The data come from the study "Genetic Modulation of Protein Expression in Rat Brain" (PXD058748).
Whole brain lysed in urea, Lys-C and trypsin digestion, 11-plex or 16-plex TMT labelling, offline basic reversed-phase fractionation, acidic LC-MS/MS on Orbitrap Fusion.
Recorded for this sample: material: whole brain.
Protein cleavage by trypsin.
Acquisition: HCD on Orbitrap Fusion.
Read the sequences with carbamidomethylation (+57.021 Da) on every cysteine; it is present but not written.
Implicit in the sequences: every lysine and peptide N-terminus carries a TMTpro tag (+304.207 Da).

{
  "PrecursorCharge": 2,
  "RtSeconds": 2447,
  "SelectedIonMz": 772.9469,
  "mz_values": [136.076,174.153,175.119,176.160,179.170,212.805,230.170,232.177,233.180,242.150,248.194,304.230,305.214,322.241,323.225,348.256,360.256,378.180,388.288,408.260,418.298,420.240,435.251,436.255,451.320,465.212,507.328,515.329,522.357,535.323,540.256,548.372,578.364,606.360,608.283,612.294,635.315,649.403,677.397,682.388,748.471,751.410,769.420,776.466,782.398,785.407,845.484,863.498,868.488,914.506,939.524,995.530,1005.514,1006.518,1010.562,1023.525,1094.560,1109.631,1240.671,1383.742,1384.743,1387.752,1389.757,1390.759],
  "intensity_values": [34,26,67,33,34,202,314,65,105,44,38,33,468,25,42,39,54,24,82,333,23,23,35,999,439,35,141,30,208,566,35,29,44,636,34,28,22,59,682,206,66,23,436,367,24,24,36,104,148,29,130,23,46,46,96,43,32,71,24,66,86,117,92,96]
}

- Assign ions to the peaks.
  y_1 +K (451.320), y_2 +A (522.357), y_3 +C (682.388), y_4 +S (769.420), y_5 +V (868.488), y_6 +A (939.524), y_7 +A (1010.562), y_8 +V (1109.631), b_1 +M (436.255), b_2 +V (535.323), b_3 +A (606.360), b_4 +A (677.397), b_5 +V (776.466), b_6 +S (863.498), b_7 +C (1023.525), b_8 +A (1094.560), y_4-H2O (751.410), b_6-H2O (845.484), b_7-H2O (1005.514), a_1 (408.260), a_2 (507.328), a_3 (578.364), a_4 (649.403), a_5 (748.471), a_7 (995.530), int(VAA) (242.150), cleaved tag (305.214), b_7-H2O M+1 (1006.518)

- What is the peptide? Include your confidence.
  MVAAVSCAK (0.90)

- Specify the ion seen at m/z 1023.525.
  m/z 1023.525 is due to b_7, that is, the first 7 residues (MVAAVSC), charge 1+.

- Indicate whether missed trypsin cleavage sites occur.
  Zero missed sites.

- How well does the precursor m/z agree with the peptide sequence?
  The mass error is +5.2 ppm, as the calculated m/z is 772.9429.

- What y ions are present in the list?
  y1, y2, y3, y4, y5, y6, y7 and y8.